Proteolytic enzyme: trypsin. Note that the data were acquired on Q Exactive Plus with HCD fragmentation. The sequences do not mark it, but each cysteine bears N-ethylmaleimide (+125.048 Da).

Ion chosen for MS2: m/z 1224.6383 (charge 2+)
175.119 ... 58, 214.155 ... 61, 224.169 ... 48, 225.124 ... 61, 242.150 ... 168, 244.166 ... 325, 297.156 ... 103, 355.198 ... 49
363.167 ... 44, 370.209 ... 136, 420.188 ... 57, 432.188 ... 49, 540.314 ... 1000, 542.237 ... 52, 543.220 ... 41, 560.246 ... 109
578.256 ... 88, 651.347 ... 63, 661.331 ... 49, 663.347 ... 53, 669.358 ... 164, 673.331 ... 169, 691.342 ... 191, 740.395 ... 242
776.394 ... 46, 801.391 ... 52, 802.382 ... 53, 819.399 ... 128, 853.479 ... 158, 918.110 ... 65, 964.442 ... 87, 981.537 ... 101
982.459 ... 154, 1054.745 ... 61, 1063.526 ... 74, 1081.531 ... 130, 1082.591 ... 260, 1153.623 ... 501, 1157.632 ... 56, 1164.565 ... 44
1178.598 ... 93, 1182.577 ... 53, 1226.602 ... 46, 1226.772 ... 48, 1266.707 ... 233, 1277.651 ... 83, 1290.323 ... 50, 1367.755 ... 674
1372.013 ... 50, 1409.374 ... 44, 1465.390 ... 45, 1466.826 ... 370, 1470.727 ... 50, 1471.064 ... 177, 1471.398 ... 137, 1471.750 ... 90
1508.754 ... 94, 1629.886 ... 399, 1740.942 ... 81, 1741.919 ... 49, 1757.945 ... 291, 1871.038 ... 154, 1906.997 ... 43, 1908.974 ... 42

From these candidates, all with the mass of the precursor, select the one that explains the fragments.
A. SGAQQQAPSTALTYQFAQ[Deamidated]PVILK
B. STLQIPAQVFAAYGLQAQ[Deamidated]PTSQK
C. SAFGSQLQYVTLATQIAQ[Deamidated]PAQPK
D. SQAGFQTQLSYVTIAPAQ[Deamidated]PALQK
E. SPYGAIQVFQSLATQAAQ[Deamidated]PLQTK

Selected: C, SAFGSQLQYVTLATQIAQ[Deamidated]PAQPK. b and y ions with a match: 0 for A, 0 for B, 22 for C, 1 for D and 2 for E.

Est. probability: 99%
Peak labels: 214.155 internal QL-CO | 242.150 internal QL | 244.166 y2 | 297.156 internal PAQ | 355.198 y3-NH3 | 363.167 b4 | 370.209 internal QLQ | 420.188 internal FGSQ | 432.188 b5-H2O | 540.314 y5 | 560.246 b6-H2O | 578.256 b6 | 663.347 a7 | 669.358 y6 | 673.331 b7-H2O | 691.342 b7 | 740.395 y7 | 801.391 b8-H2O | 802.382 b8-NH3 | 819.399 b8 | 853.479 y8 | 981.537 y9 | 982.459 b9 | 1063.526 b10-H2O | 1081.531 b10 | 1082.591 y10 | 1153.623 y11 | 1164.565 b11-H2O | 1182.577 b11 | 1266.707 y12 | 1277.651 b12-H2O | 1367.755 y13 | 1466.826 y14 | 1629.886 y15 | 1757.945 y16 | 1871.038 y17 | 1908.974 b18